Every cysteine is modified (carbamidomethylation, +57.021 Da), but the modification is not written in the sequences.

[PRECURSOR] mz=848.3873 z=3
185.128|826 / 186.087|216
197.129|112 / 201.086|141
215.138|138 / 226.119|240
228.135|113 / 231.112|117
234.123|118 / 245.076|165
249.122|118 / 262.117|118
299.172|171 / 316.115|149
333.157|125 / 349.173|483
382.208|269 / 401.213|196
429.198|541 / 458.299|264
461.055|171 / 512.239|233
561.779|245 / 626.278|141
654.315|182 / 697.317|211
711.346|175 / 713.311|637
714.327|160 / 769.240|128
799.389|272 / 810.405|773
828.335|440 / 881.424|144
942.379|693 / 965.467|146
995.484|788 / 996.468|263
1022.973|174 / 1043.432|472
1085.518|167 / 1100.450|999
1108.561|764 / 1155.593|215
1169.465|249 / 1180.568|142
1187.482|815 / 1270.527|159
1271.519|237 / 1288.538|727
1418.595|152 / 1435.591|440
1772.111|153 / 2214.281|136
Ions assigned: y3 at 349.173 | y4 at 512.239 | y5 at 626.278 | y6 at 713.311 | y7 at 828.335 | y8 at 942.379 | y9 at 1043.432 | y10 at 1100.450 | y11 at 1187.482 | y12 at 1288.538 | y13 at 1435.591 | b2 at 185.128 | b4 at 429.198 | b6 at 654.315 | b8 at 810.405 | b9 at 881.424 | b10 at 995.484 | b11 at 1108.561 | y11-H2O at 1169.465 | y12-H2O at 1270.527 | y12-NH3 at 1271.519 | y13-NH3 at 1418.595 | internal QG at 186.087 | internal AE at 201.086 | internal PQ at 226.119 | internal NL at 228.135 | internal FT-H2O at 231.112 | internal ED at 245.076 | internal FT at 249.122 | internal ANL at 299.172 | internal AED at 316.115 | internal PQGV at 382.208
Candidates:
* IAEDPQGVANLFTSGTNDSNYSDK (0.99)
PTMs: none | Elemental formula: C107H163N29O43 | Theoretical neutral mass: 2542.1460 Da | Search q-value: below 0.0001 | Source protein: Flagellar hook-associated protein 2 (fliD, P39738) | Residues whose order the peaks leave open: I1-A2, E3-D4, P5-Q6, G7-V8, S22-K24

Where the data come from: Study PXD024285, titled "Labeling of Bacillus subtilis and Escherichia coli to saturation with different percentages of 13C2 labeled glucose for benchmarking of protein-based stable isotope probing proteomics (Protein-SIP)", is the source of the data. Organisms in this study: Escherichia coli and Bacillus subtilis subsp. subtilis 6051-HGW. Recorded for this sample: strain: ATCC 6051; material: cells; medium: Bacillus minimal medium with glucose; treatment: glucose-2-13C labeling; dose: 0% 13C2 glucose (natural abundance). The proteins had been digested by trypsin. Measured on Q Exactive Plus (HCD).